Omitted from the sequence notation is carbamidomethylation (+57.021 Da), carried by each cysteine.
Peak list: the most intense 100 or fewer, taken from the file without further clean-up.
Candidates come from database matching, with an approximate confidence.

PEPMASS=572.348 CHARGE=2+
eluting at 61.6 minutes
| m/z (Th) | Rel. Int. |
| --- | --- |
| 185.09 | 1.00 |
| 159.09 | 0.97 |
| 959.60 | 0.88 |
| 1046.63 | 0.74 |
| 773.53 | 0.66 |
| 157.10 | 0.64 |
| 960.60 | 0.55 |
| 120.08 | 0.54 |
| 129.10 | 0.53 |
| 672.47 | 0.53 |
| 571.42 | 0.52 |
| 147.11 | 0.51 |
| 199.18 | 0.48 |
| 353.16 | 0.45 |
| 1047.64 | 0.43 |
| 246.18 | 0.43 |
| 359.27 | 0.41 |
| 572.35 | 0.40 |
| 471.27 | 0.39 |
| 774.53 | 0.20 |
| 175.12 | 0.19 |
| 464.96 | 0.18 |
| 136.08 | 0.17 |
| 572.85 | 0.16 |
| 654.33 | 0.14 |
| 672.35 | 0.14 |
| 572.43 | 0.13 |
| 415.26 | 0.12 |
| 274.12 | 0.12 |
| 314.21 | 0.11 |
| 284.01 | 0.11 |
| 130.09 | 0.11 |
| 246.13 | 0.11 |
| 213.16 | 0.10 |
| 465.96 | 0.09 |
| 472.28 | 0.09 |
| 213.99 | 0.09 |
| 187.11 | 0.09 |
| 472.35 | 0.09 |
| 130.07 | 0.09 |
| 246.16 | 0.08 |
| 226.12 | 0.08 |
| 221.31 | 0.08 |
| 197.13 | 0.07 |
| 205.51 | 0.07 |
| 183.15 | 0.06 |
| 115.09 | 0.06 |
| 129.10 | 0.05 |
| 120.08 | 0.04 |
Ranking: {"PSWTTVILVK": "near certain"}
Modified residues: none | Elemental formula: C55H90N12O14 | Share of listed intensity explained: 72% | Backbone bonds with an ion: 8 of 9 | Species: Homo sapiens | Neutral mass: 1142.681 Da | Residues whose order the peaks leave open: T5-V6
Labelled peaks: {"129.10": "y1-H2O", "130.09": "y1-NH3", "147.11": "y1", "157.10": "a2", "159.09": "imm. W", "185.09": "b2", "213.16": "int(VI)", "246.18": "y2", "274.12": "int(SW)", "314.21": "int(TVI)", "353.16": "b3-H2O", "359.27": "y3", "415.26": "int(TTVI)", "472.35": "y4", "572.35": "parent++", "654.33": "b6-H2O", "672.35": "b6", "672.47": "y6", "773.53": "y7", "774.53": "y7 13C", "959.60": "y8", "960.60": "y8 13C", "1046.63": "y9", "1047.64": "y9 13C"}

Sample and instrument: Taxon: Homo sapiens. MS2 fragmentation method: HCD.